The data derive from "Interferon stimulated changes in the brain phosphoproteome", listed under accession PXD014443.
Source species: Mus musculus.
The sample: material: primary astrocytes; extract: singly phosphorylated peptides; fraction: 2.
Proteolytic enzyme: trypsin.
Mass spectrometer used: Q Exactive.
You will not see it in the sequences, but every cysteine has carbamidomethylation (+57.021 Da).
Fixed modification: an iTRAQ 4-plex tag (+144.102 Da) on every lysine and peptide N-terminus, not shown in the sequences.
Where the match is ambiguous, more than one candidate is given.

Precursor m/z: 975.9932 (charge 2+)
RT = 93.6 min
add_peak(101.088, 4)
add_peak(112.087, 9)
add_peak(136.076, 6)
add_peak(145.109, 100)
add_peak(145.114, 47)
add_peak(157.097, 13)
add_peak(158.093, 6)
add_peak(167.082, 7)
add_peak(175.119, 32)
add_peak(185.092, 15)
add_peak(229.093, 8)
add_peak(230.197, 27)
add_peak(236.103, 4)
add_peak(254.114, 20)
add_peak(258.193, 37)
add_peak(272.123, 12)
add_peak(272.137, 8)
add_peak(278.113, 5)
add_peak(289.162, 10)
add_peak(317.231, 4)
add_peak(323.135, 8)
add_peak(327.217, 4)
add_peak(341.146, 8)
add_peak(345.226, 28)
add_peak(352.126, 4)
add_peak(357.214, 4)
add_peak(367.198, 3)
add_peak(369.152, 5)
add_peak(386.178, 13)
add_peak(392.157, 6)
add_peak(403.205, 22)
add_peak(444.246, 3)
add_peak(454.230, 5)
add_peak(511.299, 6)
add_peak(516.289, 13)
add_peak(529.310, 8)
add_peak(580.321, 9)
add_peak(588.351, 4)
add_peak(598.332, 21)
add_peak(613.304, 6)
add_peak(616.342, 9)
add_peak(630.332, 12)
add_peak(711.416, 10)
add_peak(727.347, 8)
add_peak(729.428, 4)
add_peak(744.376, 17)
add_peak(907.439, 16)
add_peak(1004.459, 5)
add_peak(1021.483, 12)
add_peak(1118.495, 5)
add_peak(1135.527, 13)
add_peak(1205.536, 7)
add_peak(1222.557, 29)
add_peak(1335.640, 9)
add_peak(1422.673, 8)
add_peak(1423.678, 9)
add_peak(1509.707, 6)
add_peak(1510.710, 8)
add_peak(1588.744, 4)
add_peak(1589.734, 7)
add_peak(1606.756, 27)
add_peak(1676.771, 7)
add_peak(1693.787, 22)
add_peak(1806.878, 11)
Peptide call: ISPSSLSNNYNNINNR
Reliability: high
Elemental formula: C78[13C]3H131N26[15N]O29
Protein match: Ubiquitin carboxyl-terminal hydrolase 15 (Usp15, Q8R5H1)
Protein positions: 241-256
Taxon: Mus musculus
Peak assignments: 112.087: imm. R-NH3, 136.076: imm. Y, 145.109: whole tag, 157.097: internal SP-CO, 158.093: y1-NH3, 167.082: internal SP-H2O, 175.119: y1, 185.092: internal SP, 229.093: internal NN, 230.197: a1, 254.114: internal SPS-H2O, 258.193: b1, 272.123: internal SPS, 272.137: y2-NH3, 278.113: internal NY, 289.162: y2, 317.231: a2, 327.217: b2-H2O, 345.226: b2, 386.178: y3-NH3, 392.157: internal NNY, 403.205: y3, 511.299: b4-H2O, 516.289: y4, 529.310: b4, 588.351: a5, 598.332: b5-H2O, 613.304: y5-NH3, 616.342: b5, 630.332: y5, 711.416: b6-H2O, 727.347: y6-NH3, 729.428: b6, 744.376: y6, 907.439: y7, 1004.459: y8-NH3, 1021.483: y8, 1118.495: y9-NH3, 1135.527: y9, 1205.536: y10-NH3, 1222.557: y10, 1335.640: y11, 1422.673: y12, 1423.678: y12 M+1, 1509.707: y13, 1510.710: y13 M+1, 1588.744: y14-H2O, 1589.734: y14-NH3, 1606.756: y14, 1676.771: y15-NH3, 1693.787: y15